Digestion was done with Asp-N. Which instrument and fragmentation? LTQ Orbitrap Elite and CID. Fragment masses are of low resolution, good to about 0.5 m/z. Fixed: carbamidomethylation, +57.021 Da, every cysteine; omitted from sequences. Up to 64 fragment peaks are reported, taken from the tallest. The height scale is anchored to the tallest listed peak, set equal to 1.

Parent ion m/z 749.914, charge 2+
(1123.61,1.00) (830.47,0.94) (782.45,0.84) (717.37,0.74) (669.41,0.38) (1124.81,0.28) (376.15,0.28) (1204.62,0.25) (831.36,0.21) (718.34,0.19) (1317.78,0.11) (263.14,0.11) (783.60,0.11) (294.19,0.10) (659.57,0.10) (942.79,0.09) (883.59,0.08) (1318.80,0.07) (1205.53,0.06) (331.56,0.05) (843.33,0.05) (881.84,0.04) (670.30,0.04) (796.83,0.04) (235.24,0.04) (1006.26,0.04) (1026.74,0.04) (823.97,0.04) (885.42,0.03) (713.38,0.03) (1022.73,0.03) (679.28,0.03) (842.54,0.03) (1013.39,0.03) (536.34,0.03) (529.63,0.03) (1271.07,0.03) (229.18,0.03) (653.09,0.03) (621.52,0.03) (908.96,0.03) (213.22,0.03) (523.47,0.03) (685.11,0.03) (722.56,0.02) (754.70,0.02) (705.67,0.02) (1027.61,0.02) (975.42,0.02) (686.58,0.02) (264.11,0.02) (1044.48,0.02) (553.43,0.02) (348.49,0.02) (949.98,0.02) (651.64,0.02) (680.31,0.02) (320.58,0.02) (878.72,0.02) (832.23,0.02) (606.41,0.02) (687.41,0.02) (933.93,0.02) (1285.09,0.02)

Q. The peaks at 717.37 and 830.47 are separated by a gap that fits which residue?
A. The spacing of 113.10 matches leucine or isoleucine (L/I), whose residue mass is 113.08.

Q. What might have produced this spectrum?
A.
#1 DFIPPVLPPVEIY | secure

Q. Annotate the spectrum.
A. a2 235.24; b2 263.14; b3 376.15; b6 669.41; b6 M+1 670.30; y6 717.37; y6 M+1 718.34; b7 782.45; b7 M+1 783.60; y7 830.47; y7 M+1 831.36; y10 1123.61; y10 M+1 1124.81; b11 1204.62; b11 M+1 1205.53; b12 1317.78; b12 M+1 1318.80

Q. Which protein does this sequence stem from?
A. Calnexin homolog (cal1, P36581), residues 231 to 243.

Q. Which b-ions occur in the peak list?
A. b2, b3, b6, b7, b11 and b12.

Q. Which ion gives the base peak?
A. You are looking at y10 at m/z 1123.61, which corresponds to the last 10 residues (PPVLPPVEIY), charge 1+.